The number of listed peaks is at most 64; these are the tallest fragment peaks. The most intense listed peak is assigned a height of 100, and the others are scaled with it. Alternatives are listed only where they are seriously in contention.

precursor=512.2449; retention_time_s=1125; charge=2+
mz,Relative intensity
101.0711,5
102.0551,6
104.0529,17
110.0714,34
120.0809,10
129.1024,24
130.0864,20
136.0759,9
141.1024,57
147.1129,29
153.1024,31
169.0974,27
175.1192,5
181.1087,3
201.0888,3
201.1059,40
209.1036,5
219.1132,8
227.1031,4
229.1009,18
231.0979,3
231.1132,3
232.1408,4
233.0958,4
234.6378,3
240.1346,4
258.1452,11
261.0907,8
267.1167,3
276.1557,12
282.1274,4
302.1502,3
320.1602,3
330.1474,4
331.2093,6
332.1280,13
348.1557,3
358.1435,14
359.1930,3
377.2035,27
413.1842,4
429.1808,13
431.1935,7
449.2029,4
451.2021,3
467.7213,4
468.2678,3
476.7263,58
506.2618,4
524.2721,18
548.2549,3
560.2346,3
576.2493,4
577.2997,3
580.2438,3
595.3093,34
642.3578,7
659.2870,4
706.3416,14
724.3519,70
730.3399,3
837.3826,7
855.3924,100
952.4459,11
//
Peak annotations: y1 +K = 147.11, y2 +E = 276.16, y3 +T = 377.20, y4 +F = 524.27, y5 +A = 595.31, y6 +E = 724.35, y7 +M = 855.39, y8 +P = 952.45, y8++ = 476.73, b2 +AP = 169.10, b4 +ME = 429.18, y1-H2O = 129.10, y1-NH3 = 130.09, y2-H2O = 258.15, y3-H2O = 359.19, y4-H2O = 506.26, y5-H2O = 577.30, y6-H2O = 706.34, y7-H2O = 837.38, y8-H2O++ = 467.72, b3-H2O = 282.13, a2 = 141.10, internal EA = 201.09, internal PM-CO = 201.11, internal AF = 219.11, internal PM = 229.10, internal TE = 231.10, internal ME-CO = 233.10, internal ME = 261.09, internal AFT-H2O = 302.15, internal AFT = 320.16, internal EAF-H2O = 330.15, internal MEA = 332.13, internal EAF = 348.16, internal PME = 358.14, internal EAFT = 449.20, internal PMEAF = 576.25, immonium E = 102.06, immonium M = 104.05, immonium F = 120.08
Proposed peptides:
1. APMEAFTEK | near certain
Elemental formula: C45H70N10O15S
Calculated mass: 1022.4743 Da
Matched intensity: 82%
Cleavages seen: 8 of 8
Order taken from the database: none

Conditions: The proteins were cleaved with trypsin. The method of fragmentation was HCD.